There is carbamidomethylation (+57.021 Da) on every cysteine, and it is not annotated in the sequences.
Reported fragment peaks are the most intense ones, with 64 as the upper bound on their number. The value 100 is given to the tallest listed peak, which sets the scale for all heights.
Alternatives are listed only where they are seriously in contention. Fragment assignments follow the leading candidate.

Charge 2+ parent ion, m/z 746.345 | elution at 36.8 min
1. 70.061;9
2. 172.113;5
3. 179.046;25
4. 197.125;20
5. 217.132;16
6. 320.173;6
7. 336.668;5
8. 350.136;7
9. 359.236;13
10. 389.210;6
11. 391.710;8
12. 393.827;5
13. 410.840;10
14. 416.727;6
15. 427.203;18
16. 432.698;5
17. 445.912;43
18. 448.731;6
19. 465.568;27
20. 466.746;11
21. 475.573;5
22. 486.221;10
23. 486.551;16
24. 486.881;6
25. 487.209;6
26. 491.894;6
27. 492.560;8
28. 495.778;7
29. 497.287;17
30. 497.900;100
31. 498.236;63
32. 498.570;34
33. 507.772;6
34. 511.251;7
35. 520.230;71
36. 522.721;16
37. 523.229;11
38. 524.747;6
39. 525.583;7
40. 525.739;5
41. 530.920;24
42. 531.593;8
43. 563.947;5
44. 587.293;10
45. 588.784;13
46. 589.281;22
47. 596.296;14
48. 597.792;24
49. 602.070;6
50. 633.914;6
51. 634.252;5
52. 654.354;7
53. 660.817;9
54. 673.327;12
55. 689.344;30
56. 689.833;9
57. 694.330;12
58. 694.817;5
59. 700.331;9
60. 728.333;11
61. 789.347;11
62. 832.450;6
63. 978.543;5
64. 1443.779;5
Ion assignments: 596.296 -> y10++, 486.221 -> b9-NH3++, 587.293 -> y10-H2O++, 660.817 -> y11++, 487.209 -> y4-NH3, 832.450 -> y7, 389.210 -> y3, 416.727 -> y7++
First choice: NGEETESIKDDVR - very likely
Modified residues: none
Elemental formula: C59H98N18O27
Matched intensity: 7%
Backbone bonds with an ion: 4 of 12
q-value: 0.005
Taxon: Cuniculiplasma divulgatum

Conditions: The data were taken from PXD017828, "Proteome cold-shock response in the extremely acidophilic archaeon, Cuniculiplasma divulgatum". Species: Cuniculiplasma divulgatum. Cells bead-beaten in ammonium bicarbonate with protease inhibitors; RapiGest denaturation, DTT/iodoacetamide, overnight trypsin digestion; glycophosphorylase B standard spiked; nanoACQUITY UPLC with SYNAPT G2-Si label-free quantification. Conditions of this sample: strain: S5 (JCM 30642T); material: cells; medium: modified DSMZ medium 88. The protease here was trypsin.